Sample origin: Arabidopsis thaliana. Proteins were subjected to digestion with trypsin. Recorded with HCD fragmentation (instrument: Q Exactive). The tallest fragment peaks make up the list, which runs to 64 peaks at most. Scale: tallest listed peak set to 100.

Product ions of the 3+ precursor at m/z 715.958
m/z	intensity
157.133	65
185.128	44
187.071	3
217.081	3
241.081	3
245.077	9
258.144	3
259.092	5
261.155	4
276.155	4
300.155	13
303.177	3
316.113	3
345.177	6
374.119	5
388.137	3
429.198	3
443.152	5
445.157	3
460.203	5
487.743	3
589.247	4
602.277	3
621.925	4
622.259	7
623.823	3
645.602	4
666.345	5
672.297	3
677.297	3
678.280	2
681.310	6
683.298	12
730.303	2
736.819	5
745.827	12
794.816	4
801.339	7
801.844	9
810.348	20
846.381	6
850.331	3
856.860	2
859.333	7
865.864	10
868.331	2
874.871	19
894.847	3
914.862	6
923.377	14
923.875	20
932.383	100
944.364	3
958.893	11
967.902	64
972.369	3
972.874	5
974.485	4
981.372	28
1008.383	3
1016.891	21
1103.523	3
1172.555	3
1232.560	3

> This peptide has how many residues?
The peptide has 17 residues.

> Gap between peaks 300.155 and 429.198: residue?
Here the gap is 129.043, a match for glutamate (E) with its residue mass of 129.043.

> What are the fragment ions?
y2 = 276.155, y3 = 443.152, y7 = 944.364, y12++ = 794.816, y13++ = 859.333, y15++ = 981.372, y16++ = 1016.891, b2 = 185.128, b3 = 300.155, b4 = 429.198, y2-H2O = 258.144, y3-H3PO4 = 345.177, y4-H3PO4 = 460.203, y5-H3PO4 = 589.247, y7-H3PO4 = 846.381, y8-H3PO4 = 974.485, y8-H3PO4++ = 487.743, y9-H3PO4 = 1103.523, y10-H3PO4 = 1232.560, y11-H3PO4++ = 681.310, y12-H3PO4++ = 745.827, y13-H3PO4++ = 810.348, y13-H2O++ = 850.331, y14-H3PO4++ = 874.871, y14-H2O++ = 914.862, y15-H3PO4++ = 932.383, y15-H2O++ = 972.369, y16-H3PO4++ = 967.902, y16-NH3++ = 1008.383, a2 = 157.133, prec-H3PO4+++ = 683.298, int(AD) = 187.071, int(DE-CO) = 217.081, int(EE-H2O) = 241.081, int(DE) = 245.077, int(EE) = 259.092, int(ADE) = 316.113, int(DEE) = 374.119, int(EEE) = 388.137, int(ADEE) = 445.157, y15-H2O++ 13C = 972.874

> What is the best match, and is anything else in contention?
* LADEEEEEEKKEEDS[Phospho]EK | 98%

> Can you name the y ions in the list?
y2, y3, y7, y12, y13, y15 and y16.

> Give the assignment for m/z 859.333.
Peak at m/z 859.333, assigned y13++: the last 13 residues (EEEEEKKEEDSEK), charge 2+.

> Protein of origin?
DEK domain-containing chromatin-associated protein 3 (DEK3, Q9SUA1), residues 733 to 749 (other genes whose proteins hold it: 4).